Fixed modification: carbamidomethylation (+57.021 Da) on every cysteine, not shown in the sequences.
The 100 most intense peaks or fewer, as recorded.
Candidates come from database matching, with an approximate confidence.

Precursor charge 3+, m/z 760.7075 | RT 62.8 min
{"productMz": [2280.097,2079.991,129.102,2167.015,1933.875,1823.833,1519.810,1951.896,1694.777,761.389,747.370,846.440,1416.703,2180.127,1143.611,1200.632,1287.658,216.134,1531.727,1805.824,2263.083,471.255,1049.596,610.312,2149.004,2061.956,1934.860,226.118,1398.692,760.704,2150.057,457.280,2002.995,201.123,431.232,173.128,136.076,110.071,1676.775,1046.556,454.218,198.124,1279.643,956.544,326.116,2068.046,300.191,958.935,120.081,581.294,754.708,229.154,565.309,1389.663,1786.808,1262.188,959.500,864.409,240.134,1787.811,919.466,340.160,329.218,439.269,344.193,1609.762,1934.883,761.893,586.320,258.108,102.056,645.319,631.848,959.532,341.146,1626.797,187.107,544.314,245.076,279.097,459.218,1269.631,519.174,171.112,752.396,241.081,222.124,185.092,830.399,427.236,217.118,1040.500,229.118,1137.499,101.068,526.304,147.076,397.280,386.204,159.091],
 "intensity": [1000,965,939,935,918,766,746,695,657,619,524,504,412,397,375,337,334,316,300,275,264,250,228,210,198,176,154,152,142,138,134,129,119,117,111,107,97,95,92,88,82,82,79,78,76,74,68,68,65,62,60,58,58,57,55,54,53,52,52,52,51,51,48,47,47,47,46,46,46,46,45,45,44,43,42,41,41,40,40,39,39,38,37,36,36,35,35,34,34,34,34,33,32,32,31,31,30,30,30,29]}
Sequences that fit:
- ISKQEYDESGPSIVHRKCF	99%
Mods: only the fixed ones
Mass error: +0.1 ppm
Intensity explained: 66%
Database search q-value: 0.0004
Observed mass: 2279.101 Da
Order not fixed by the main ion series: R16-K17, C18-F19
Marked peaks:
immonium E 102.056
immonium H 110.071
immonium F 120.081
immonium Y 136.076
a2 173.128
internal PS 185.092
internal SK-18 198.124
b2 201.123
internal SK 216.134
internal DE 245.076
internal QE 258.108
internal YD 279.097
internal SIV 300.191
y2 326.116
b3 329.218
internal SKQ 344.193
internal KQE 386.204
b4-18 439.269
b4 457.280
b5 586.320
y4 610.312
y5 747.370
precursor-18^3 754.708
precursor^3 760.704
y6 846.440
b7 864.409
y7 959.532
y17^2 1040.500
y8 1046.556
b10 1137.499
y9 1143.611
y10 1200.632
y11 1287.658
y12-18 1398.692
y12 1416.703
y13 1531.727
y14-18 1676.775
y14 1694.777
y15-18 1805.824
y15 1823.833
y16-18 1933.875
y16-18 iso1 1934.883
y16 1951.896
y17 2079.991
y18-18 2149.004
y18 2167.015
precursor 2280.097

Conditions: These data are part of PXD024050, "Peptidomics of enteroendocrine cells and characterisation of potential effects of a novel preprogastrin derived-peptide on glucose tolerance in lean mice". Sample origin: Mus musculus. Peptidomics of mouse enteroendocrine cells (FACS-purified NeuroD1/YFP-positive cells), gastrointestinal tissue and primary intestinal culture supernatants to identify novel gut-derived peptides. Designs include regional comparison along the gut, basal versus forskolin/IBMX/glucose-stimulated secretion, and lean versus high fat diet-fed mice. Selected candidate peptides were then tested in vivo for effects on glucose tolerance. These peptides were analyzed without prior protease digestion. Instrument of acquisition: Q Exactive.